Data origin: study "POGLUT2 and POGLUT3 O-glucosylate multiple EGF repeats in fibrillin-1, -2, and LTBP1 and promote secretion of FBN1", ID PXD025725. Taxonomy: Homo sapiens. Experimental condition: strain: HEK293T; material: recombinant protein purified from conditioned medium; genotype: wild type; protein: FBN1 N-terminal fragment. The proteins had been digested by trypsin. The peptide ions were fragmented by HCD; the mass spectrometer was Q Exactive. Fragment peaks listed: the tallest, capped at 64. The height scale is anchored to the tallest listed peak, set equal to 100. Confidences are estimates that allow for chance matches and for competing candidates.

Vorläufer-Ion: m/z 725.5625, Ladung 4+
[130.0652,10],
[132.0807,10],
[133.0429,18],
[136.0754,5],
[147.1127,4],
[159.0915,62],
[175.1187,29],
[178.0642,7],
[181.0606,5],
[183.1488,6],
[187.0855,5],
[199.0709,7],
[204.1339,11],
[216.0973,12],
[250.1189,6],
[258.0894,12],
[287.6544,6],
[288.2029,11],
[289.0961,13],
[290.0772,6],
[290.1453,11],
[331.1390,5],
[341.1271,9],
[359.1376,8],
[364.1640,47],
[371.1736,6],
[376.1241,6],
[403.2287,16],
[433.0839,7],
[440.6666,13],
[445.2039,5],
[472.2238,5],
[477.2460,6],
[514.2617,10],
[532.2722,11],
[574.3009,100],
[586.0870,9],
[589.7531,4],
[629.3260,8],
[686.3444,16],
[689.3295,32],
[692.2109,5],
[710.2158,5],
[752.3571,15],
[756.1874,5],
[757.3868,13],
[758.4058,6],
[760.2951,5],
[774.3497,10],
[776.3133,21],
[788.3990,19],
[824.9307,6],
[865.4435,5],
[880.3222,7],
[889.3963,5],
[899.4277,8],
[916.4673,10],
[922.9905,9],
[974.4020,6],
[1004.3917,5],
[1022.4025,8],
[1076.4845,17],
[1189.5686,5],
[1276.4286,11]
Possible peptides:
- SQC(+57.02)C(+57.02)SSLGAAWGSPC(+57.02)TLC(+57.02)QVDPIC(+57.02)GK (confidence 0.99)
Mass error: -0.6 ppm | Explained intensity: 58% | Cleavages seen: 15 of 25 | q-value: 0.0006 | From protein: Fibrillin-1 (FBN1, P35555) | Position in protein: 873-898 | Organism: Homo sapiens | Observed mass: 2898.221 Da | Stretches of unproven order: S1-Q2, C4-S6, L7-G8, W11-S13, P14-T16, C18-Q19
Peak assignments: 133.0429 is immonium C(cam), 147.1127 is y1, 159.0915 is immonium W, 199.0709 is b2-NH3, 204.1339 is y2, 216.0973 is b2, 258.0894 is int(PC(+57.02)), 287.6544 is y5^2, 289.0961 is int(QC(+57.02)), 331.1390 is int(WGS), 341.1271 is int(PC(+57.02)T-H2O), 359.1376 is int(PC(+57.02)T), 364.1640 is y3, 371.1736 is int(PIC(+57.02)), 376.1241 is b3, 472.2238 is int(PC(+57.02)TL), 477.2460 is y4, 574.3009 is y5, 689.3295 is y6, 692.2109 is b6-H2O, 710.2158 is b6, 774.3497 is y13^2, 788.3990 is y7, 880.3222 is b8, 899.4277 is y8-NH3, 1004.3917 is b10-H2O, 1022.4025 is b10, 1076.4845 is y9, 1189.5686 is y10